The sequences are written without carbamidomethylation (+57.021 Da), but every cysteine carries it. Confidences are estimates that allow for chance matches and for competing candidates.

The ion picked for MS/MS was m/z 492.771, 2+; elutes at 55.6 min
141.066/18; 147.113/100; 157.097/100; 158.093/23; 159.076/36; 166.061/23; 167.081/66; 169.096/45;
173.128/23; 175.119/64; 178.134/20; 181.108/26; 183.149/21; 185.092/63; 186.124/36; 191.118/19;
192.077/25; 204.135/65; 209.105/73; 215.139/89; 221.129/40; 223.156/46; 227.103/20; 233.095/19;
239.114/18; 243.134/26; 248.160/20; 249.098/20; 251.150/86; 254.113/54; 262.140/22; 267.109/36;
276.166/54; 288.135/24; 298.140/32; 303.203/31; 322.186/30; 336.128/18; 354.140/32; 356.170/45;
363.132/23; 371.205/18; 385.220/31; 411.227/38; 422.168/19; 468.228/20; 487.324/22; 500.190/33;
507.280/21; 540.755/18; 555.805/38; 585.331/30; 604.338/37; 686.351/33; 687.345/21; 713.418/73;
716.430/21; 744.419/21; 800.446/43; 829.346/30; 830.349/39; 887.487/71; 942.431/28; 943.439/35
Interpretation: PSSPEALVGK
Probability correct: 99%
Could also be: n/a
Molecular formula: C43H73N11O15
Calculated monoisotopic mass: 983.5288 Da
Backbone bonds with an ion: 7 of 9
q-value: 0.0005
Source protein: Complement C3 (C3, P01026)
Taxon: Rattus norvegicus
Neutral mass: 983.527 Da
Order not shown by the fragments: P4-E5, A6-L7
Peak labels:
141.066/18 unassigned; 147.113/100 y1; 157.097/100 a2; 158.093/23 unassigned; 159.076/36 unassigned; 166.061/23 unassigned; 167.081/66 b2-H2O; 169.096/45 unassigned;
173.128/23 unassigned; 175.119/64 unassigned; 178.134/20 unassigned; 181.108/26 unassigned; 183.149/21 unassigned; 185.092/63 b2; 186.124/36 y2-H2O; 191.118/19 unassigned;
192.077/25 unassigned; 204.135/65 y2; 209.105/73 unassigned; 215.139/89 unassigned; 221.129/40 unassigned; 223.156/46 unassigned; 227.103/20 unassigned; 233.095/19 unassigned;
239.114/18 unassigned; 243.134/26 unassigned; 248.160/20 unassigned; 249.098/20 unassigned; 251.150/86 unassigned; 254.113/54 b3-H2O; 262.140/22 unassigned; 267.109/36 unassigned;
276.166/54 unassigned; 288.135/24 unassigned; 298.140/32 internal-PEA; 303.203/31 y3; 322.186/30 unassigned; 336.128/18 unassigned; 354.140/32 unassigned; 356.170/45 unassigned;
363.132/23 unassigned; 371.205/18 unassigned; 385.220/31 unassigned; 411.227/38 internal-PEAL; 422.168/19 unassigned; 468.228/20 unassigned; 487.324/22 y5; 500.190/33 unassigned;
507.280/21 unassigned; 540.755/18 unassigned; 555.805/38 unassigned; 585.331/30 unassigned; 604.338/37 unassigned; 686.351/33 unassigned; 687.345/21 unassigned; 713.418/73 y7;
716.430/21 unassigned; 744.419/21 unassigned; 800.446/43 y8; 829.346/30 unassigned; 830.349/39 unassigned; 887.487/71 y9; 942.431/28 unassigned; 943.439/35 unassigned

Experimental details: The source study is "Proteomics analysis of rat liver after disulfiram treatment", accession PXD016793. organism=Rattus norvegicus. Experimental condition: strain: Sprague-Dawley; material: liver; treatment: disulfiram; dose: 100 mg/kg body weight; medium: standard diet; time: 12 weeks. Proteolytic enzyme: trypsin. Data were collected with HCD fragmentation on Q Exactive.